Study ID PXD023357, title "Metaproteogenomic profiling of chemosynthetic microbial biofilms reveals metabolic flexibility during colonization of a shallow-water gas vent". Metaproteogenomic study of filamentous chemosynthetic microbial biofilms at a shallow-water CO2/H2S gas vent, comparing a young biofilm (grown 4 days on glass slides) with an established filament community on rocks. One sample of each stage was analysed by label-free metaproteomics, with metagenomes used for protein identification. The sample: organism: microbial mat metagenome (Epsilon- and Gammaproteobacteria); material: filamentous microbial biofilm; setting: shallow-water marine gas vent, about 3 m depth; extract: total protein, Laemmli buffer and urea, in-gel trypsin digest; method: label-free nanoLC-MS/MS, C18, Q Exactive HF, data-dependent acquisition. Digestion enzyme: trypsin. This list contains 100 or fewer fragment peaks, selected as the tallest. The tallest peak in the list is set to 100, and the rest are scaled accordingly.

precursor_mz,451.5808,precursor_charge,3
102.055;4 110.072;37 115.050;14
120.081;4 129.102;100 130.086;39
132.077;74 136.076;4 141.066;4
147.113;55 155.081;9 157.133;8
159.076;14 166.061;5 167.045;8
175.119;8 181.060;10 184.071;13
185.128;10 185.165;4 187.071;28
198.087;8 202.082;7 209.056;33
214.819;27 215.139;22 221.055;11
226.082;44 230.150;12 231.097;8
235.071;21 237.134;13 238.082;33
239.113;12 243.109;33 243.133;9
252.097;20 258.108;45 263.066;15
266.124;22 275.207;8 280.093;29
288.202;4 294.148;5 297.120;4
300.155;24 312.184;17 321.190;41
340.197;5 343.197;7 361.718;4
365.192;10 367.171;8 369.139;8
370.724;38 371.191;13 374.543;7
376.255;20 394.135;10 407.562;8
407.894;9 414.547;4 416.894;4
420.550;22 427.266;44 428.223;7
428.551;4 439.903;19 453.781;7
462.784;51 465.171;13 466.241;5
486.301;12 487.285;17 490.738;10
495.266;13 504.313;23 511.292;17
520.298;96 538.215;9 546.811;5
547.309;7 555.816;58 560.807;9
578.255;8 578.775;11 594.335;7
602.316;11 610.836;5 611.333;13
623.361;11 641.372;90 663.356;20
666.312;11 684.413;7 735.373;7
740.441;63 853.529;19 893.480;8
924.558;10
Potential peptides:
  NQADALVHQTKK [0.99]
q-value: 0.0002; Neutral mass: 1351.721 Da
Peak identities:
110.072	imm H
129.102	y(1)-H2O
130.086	y(1)-NH3
147.113	y(1)
157.133	internal AL-CO
159.076	internal AD-CO
185.128	internal AL
187.071	internal AD
226.082	b(2)-NH3
230.150	internal TK
237.134	internal VH
243.109	b(2)
258.108	internal ADA
266.124	internal HQ
275.207	y(2)
297.120	b(3)-NH3
300.155	internal DAL
312.184	y(5)-H2O 2+
321.190	y(5) 2+
361.718	y(6)-H2O 2+
365.192	internal VHQ
367.171	internal HQT
370.724	y(6) 2+
371.191	internal ADAL
376.255	y(3)
427.266	y(7) 2+
453.781	y(8)-H2O 2+
462.784	y(8) 2+
466.241	internal VHQT
486.301	y(4)-H2O
487.285	y(4)-NH3
495.266	internal HQTK
504.313	y(4)
511.292	y(9)-H2O 2+
520.298	y(9) 2+
546.811	y(10)-H2O 2+
547.309	y(10)-NH3 2+
555.816	y(10) 2+
610.836	y(11)-H2O 2+
611.333	y(11)-NH3 2+
623.361	y(5)-H2O
641.372	y(5)
740.441	y(6)
853.529	y(7)
924.558	y(8)